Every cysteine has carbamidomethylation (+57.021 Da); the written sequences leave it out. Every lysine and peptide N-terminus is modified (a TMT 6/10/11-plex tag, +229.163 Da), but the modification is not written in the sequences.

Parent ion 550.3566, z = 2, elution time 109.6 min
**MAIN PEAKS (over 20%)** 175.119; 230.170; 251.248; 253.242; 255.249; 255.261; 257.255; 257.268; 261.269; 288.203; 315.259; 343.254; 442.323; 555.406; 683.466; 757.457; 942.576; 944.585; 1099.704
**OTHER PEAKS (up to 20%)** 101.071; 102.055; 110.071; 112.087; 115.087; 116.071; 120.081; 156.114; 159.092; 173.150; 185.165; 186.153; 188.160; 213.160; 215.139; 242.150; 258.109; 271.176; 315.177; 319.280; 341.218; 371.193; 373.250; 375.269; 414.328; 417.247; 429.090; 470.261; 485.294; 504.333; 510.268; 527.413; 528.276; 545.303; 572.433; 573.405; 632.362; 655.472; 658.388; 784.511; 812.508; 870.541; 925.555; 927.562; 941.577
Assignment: IVLQELR
P(correct): 50%
Other candidates: LVLQELR (prob. 50%)
The I/L forms fit the peaks equally well.
Precursor neutral mass: 1098.699 Da
Peak identities (best match): {"175.119": "y1+ +R", "288.203": "y2+ +L", "417.247": "y3+ +E", "545.303": "y4+ +Q", "658.388": "y5+ +L", "757.457": "y6+ +V", "343.254": "b1+ +I", "442.323": "b2+ +V", "555.406": "b3+ +L", "683.466": "b4+ +Q", "812.508": "b5+ +E", "271.176": "y2-NH3+", "528.276": "y4-NH3+", "315.259": "a1+", "414.328": "a2+", "527.413": "a3+", "655.472": "a4+", "784.511": "a5+", "1099.704": "precursor+", "341.218": "internal VLQ", "371.193": "internal LQE", "470.261": "internal VLQE", "101.071": "Q immonium", "102.055": "E immonium", "112.087": "R-NH3 immonium", "230.170": "intact tag"}

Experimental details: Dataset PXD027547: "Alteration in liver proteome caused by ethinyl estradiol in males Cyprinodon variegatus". Derived from Cyprinodon variegatus. Experimental condition: run type: fraction series; material: liver; sex: male; TMT mix: 5 ethinyl estradiol 100 ng/L pools and 5 solvent control (DMSO) pools; time: 7 days exposure. The protease used was trypsin. Data were collected on LTQ Orbitrap Elite.